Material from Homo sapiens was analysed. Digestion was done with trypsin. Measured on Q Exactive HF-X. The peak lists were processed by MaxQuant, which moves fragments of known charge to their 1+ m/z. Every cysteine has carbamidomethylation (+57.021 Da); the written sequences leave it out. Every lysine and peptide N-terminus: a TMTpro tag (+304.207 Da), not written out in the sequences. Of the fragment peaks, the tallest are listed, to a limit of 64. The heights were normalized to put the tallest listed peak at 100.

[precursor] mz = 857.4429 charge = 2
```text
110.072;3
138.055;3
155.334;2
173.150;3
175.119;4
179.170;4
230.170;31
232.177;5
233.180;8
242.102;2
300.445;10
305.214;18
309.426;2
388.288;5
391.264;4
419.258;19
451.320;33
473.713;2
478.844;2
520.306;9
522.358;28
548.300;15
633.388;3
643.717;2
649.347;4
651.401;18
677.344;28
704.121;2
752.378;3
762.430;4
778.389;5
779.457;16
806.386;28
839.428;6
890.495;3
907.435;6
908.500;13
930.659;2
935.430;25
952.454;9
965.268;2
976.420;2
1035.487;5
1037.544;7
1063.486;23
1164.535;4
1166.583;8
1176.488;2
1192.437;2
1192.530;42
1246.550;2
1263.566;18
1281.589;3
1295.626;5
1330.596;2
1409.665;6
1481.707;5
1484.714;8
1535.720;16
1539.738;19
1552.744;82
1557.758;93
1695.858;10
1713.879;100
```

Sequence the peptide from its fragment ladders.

The 2+ precursor at m/z 857.4429 corresponds to a neutral mass of 1712.871 Da.

y ions: C-terminus first, starting mass water plus a proton (19.018):
y1 451.320: +432.302 = K(+304.21)
y2 522.358: +71.038 = A
y3 651.401: +129.043 = E
y4 779.457: +128.056 = Q
y5 908.500: +129.043 = E
y6 1037.544: +129.044 = E
y7 1166.583: +129.039 = E
y8 1295.626: +129.043 = E
Mass difference, last y ion to MH+: 418.25 = N with the terminal +304.21

The b ladder begins at 1.007 (a proton) and is read from the N-terminus:
b1 419.258: +418.251 = N with the terminal +304.21
b2 548.300: +129.042 = E
b3 677.344: +129.044 = E
b4 806.386: +129.042 = E
b5 935.430: +129.044 = E
b6 1063.486: +128.056 = Q
b7 1192.530: +129.044 = E
b8 1263.566: +71.036 = A
(MH+ - H2O) less the final b ion: 432.30 = K(+304.21)

Match: NEEEEQEAK, calculated mass 1712.871 Da.

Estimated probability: 0.99
Fragment ions: 451.320 = y(1); 522.358 = y(2); 651.401 = y(3); 779.457 = y(4); 908.500 = y(5); 1037.544 = y(6); 1166.583 = y(7); 1295.626 = y(8); 419.258 = b(1); 548.300 = b(2); 677.344 = b(3); 806.386 = b(4); 935.430 = b(5); 1063.486 = b(6); 1192.530 = b(7); 1263.566 = b(8); 633.388 = y(3)-H2O; 762.430 = y(4)-NH3; 890.495 = y(5)-H2O; 1246.550 = b(8)-NH3; 391.264 = a(1); 520.306 = a(2); 649.347 = a(3); 778.389 = a(4); 907.435 = a(5); 1035.487 = a(6); 1164.535 = a(7); 1713.879 = precursor; 305.214 = cleaved tag